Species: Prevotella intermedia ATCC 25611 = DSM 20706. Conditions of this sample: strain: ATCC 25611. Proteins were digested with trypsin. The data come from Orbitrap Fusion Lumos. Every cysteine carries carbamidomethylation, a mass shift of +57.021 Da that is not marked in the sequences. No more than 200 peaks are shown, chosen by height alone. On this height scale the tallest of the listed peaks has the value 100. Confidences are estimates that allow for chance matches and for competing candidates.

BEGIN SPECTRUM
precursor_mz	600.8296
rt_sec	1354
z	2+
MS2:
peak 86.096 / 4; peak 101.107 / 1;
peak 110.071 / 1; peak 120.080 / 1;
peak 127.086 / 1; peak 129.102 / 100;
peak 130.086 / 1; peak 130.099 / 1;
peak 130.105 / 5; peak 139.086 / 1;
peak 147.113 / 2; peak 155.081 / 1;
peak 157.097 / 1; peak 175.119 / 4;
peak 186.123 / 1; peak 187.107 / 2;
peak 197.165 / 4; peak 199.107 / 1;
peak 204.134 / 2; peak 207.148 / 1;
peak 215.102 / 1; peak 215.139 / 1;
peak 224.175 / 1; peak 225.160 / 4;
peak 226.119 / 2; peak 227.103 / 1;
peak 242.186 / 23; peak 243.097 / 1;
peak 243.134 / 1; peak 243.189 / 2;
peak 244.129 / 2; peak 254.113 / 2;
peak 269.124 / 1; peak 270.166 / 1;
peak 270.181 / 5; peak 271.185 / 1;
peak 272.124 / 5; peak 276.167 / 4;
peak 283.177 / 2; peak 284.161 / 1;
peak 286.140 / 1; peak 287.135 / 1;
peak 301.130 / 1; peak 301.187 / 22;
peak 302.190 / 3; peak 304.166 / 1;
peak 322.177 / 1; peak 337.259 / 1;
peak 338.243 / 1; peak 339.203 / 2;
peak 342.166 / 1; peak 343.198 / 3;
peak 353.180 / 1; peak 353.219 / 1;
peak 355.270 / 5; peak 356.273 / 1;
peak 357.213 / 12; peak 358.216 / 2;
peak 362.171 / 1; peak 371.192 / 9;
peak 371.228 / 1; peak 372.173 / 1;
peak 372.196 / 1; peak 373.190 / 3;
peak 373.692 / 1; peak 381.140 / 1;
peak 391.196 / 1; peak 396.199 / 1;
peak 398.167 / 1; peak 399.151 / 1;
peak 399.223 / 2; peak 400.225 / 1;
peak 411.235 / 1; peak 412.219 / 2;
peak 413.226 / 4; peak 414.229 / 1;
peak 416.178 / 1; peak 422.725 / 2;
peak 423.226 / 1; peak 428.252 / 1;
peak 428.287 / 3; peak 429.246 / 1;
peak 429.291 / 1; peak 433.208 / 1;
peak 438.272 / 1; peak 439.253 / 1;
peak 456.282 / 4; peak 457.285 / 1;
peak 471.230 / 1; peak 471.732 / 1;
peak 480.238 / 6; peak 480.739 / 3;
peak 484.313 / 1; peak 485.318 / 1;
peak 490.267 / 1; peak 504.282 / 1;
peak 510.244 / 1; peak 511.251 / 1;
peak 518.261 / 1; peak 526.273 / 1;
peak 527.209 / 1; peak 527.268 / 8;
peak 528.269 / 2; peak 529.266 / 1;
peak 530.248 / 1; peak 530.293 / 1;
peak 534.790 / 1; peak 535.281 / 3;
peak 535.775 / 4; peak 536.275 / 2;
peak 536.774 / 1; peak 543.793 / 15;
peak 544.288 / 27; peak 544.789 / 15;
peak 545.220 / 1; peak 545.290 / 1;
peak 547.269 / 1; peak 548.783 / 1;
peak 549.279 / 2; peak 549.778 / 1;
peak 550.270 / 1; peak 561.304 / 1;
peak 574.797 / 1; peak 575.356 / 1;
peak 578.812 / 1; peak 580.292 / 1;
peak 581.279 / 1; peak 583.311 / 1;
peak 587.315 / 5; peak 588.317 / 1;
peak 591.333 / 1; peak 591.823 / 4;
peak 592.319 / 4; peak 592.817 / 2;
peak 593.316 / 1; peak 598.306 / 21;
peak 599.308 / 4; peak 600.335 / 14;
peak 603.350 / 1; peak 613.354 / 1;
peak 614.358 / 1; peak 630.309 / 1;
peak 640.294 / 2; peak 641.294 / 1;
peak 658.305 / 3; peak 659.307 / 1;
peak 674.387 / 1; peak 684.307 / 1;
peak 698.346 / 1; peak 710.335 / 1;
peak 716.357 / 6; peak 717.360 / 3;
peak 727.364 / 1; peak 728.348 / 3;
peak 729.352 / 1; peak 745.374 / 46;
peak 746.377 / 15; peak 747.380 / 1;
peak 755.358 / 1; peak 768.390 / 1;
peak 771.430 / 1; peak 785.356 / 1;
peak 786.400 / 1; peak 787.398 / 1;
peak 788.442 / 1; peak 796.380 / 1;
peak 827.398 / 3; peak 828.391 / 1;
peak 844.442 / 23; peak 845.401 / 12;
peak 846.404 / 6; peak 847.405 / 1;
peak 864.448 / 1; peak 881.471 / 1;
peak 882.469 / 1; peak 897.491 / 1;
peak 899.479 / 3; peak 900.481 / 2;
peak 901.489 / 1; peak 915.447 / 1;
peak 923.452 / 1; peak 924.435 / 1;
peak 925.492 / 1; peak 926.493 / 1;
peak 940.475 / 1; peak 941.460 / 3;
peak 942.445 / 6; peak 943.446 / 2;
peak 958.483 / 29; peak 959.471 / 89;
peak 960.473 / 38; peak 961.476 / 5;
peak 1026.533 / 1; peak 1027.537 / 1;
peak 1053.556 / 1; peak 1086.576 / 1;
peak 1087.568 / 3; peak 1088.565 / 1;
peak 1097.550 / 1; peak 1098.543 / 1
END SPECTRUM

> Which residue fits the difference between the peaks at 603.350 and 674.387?
Gap: 71.037 | Match: alanine (A) | Residue mass: 71.037

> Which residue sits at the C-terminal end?
Residue: arginine (R).

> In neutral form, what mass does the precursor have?
Taking the proton mass 1.00728 off the m/z and then multiplying by 2 gives 1199.645 Da.

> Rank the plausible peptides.
LKDVFANHTR
Confidence: 99%

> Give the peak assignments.
959.471 = y(8) | 745.374 = y(6) | 960.473 = y(8) iso1 | 544.288 = y(9) 2+ | 844.442 = y(7) | 242.186 = b(2) | 598.306 = y(5) | 544.789 = y(9) 2+ iso1 | 746.377 = y(6) iso1 | 357.213 = b(3) | 527.268 = y(4) | 942.445 = y(8)-NH3 | 480.238 = y(8) 2+ | 961.476 = y(8) iso2 | 413.226 = y(3) | 592.319 = p-NH3 2+ | 599.308 = y(5) iso1 | 535.775 = y(9)-NH3 2+ | 456.282 = b(4) | 225.160 = b(2)-NH3 | 86.096 = immonium L/I | 276.167 = y(2) | 591.823 = p-H2O 2+ | 175.119 = y(1) | 535.281 = y(9)-H2O 2+ | 428.287 = a(4) | 941.460 = y(8)-H2O | 373.190 = y(6) 2+ | 343.198 = internal-KDV | 1087.568 = y(9) | 728.348 = y(6)-NH3 | 480.739 = y(8) 2+ iso1 | 243.189 = b(2) iso1 | 244.129 = internal-KD | 358.216 = b(3) iso1 | 943.446 = y(8)-NH3 iso1 | 592.817 = p-NH3 2+ iso1 | 528.269 = y(4) iso1 | 187.107 = internal-DV-CO | 339.203 = b(3)-H2O | 422.725 = y(7) 2+ | 536.275 = y(9)-NH3 2+ iso1 | 545.290 = y(9) 2+ iso2 | 215.102 = internal-DV | 1088.565 = y(9) iso1 | 581.279 = y(5)-NH3 | 603.350 = b(5) | 490.267 = internal-KDVF | 747.380 = y(6) iso2 | 575.356 = a(5) | 120.080 = immonium F | 373.692 = y(6) 2+ iso1 | 925.492 = b(8) | 510.244 = y(4)-NH3 | 362.171 = internal-DVF | 729.352 = y(6)-NH3 iso1 | 674.387 = b(6) | 727.364 = y(6)-H2O | 396.199 = y(3)-NH3 | 423.226 = y(7) 2+ iso1 | 101.107 = immonium K | 457.285 = b(4) iso1 | 580.292 = y(5)-H2O | 897.491 = a(8) | 1026.533 = b(9) | 433.208 = internal-DVFA | 414.229 = y(3) iso1 | 471.230 = y(8)-H2O 2+ | 536.774 = y(9)-NH3 2+ iso2 | 1027.537 = b(9) iso1 | 429.291 = a(4) iso1 | 110.071 = immonium H | 511.251 = y(4)-NH3 iso1 | 438.272 = b(4)-H2O | 439.253 = b(4)-NH3 | 224.175 = b(2)-H2O | 926.493 = b(8) iso1 | 593.316 = p-NH3 2+ iso2
Apparently also in the isolation window: IKIEEGTQPGK, 2+, precursor 600.33. Ions: 147.113 = y(1) | 204.134 = y(2) | 301.187 = y(3) | 355.270 = b(3) | 429.246 = y(4) | 484.313 = b(4) | 530.293 = y(5) | 587.315 = y(6) | 613.354 = b(5) | 716.357 = y(7) | 845.401 = y(8) | 899.479 = b(8) | 958.483 = y(9) | 1053.556 = b(10) | 1086.576 = y(10)